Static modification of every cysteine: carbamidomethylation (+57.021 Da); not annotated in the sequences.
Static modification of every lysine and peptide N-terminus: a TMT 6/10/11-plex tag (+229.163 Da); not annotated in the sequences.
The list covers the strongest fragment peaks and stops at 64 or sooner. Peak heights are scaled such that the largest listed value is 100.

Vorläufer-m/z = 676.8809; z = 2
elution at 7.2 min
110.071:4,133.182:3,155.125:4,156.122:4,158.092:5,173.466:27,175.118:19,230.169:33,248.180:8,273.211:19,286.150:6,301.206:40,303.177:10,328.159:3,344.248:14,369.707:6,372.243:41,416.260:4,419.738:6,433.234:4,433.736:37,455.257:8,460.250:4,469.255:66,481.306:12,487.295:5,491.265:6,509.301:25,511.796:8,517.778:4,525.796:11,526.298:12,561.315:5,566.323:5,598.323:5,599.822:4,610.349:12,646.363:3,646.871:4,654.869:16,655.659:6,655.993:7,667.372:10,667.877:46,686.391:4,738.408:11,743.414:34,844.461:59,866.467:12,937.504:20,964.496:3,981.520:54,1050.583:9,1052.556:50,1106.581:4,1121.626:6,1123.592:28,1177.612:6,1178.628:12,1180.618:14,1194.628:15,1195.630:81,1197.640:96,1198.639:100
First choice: AAHTGAQAIAGR
Certainty: 0.99
Modifications: only the fixed ones | Chemical formula: C54[13C]4H98N19[15N]O17 | Monoisotopic mass: 1351.7523 Da | Bonds covered: 11 of 11 | Protein: Small ribosomal subunit protein uS2 (RPS0, G0RYF9) | Protein positions: 93-104 | Measured neutral mass: 1351.747 Da | Stretches of unproven order: none
Assigned peaks:
110.07	immonium H
158.09	y1-NH3
175.12	y1
230.17	tag ion
273.21	a1
286.15	y3-NH3
301.21	b1
303.18	y3
328.16	internal GAQA
344.25	a2
369.71	b6^2
372.24	b2
416.26	y4
433.74	b7^2
460.25	b8-H2O^2
469.26	b8^2
481.31	a3
487.30	y5
491.27	y10^2
509.30	b3
517.78	y11-H2O^2
525.80	b9^2
526.30	b9^2+i
561.32	b10^2
598.32	y6-NH3
610.35	b4
667.37	b5
667.88	precursor-H2O^2
686.39	y7
738.41	b6
743.41	y8
844.46	y9
866.47	b7
937.50	b8
964.50	y10-NH3
981.52	y10
1050.58	b9
1052.56	y11
1121.63	b10

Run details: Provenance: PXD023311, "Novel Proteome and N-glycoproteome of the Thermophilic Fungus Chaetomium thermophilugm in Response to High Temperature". Material from Thermochaetoides thermophila was analysed. Sample details: strain: CGMCC 3.17990; material: mycelium; medium: CCM medium; time: 3 days growth; temperature: 30, 50 and 55 °C mixed in one TMT set; fraction: 12. Digestion enzyme: trypsin. MS instrument: Q Exactive Plus | fragmentation: HCD.